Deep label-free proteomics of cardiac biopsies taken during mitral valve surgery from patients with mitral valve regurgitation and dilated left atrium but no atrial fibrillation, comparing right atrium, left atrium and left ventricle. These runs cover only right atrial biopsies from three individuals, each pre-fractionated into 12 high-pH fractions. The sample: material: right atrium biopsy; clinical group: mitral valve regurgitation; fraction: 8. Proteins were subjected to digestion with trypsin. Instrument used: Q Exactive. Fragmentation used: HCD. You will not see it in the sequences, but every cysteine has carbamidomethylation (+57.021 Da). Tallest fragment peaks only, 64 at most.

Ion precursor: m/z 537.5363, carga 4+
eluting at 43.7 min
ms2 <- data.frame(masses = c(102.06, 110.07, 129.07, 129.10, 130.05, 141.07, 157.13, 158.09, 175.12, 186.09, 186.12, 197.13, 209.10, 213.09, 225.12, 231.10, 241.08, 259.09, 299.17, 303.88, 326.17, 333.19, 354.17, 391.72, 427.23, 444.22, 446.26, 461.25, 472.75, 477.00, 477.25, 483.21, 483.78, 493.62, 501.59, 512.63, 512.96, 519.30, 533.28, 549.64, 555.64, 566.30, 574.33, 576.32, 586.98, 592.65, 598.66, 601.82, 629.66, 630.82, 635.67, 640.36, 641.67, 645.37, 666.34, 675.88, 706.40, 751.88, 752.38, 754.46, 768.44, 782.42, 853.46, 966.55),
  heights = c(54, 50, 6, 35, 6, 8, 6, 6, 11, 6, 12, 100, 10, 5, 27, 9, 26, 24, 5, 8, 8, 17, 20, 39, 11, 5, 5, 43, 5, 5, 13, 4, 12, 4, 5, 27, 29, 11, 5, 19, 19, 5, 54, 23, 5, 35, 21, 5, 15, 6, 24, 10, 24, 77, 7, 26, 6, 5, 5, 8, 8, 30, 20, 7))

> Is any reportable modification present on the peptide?
Yes, it carries cyclisation to pyroglutamate on the N-terminus.

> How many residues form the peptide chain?
20 residues long.

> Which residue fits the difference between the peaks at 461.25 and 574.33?
Delta = 113.08; match: leucine or isoleucine (L/I) (residue mass 113.08).

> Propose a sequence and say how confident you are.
{"(-17.03)-QLEEEGKAKNALAHALQSAR": "99%"}

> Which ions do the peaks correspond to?
102.06 is imm. E; 110.07 is imm. H; 158.09 is y1-NH3; 175.12 is y1; 186.09 is int(NA); 186.12 is int(GK); 197.13 is a2; 209.10 is int(AH); 225.12 is b2; 231.10 is int(EE-CO); 241.08 is int(EE-H2O); 259.09 is int(EE); 299.17 is int(NAL); 326.17 is a3; 333.19 is y3; 354.17 is b3; 391.72 is y7^2+; 427.23 is y8^2+; 444.22 is y4-NH3; 461.25 is y4; 483.21 is b4; 483.78 is y9^2+; 493.62 is y14^3+; 501.59 is b14^3+; 512.63 is y15^3+; 512.96 is y15^3+ M+1; 519.30 is y10^2+; 533.28 is precursor-NH3^4+; 555.64 is y16^3+; 574.33 is y5; 576.32 is y11^2+; 598.66 is y17^3+; 640.36 is y12^2+; 641.67 is y18^3+; 645.37 is y6; 675.88 is y13^2+; 751.88 is b14^2+; 752.38 is b14^2+ M+1; 768.44 is y15^2+; 782.42 is y7; 853.46 is y8; 966.55 is y9

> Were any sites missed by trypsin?
Cleavage was missed after K7 and K9, for a total of 2.

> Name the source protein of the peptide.
Myosin-6 (MYH6, P13533), residues 1320 to 1339.

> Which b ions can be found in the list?
b2, b3, b4 and b14.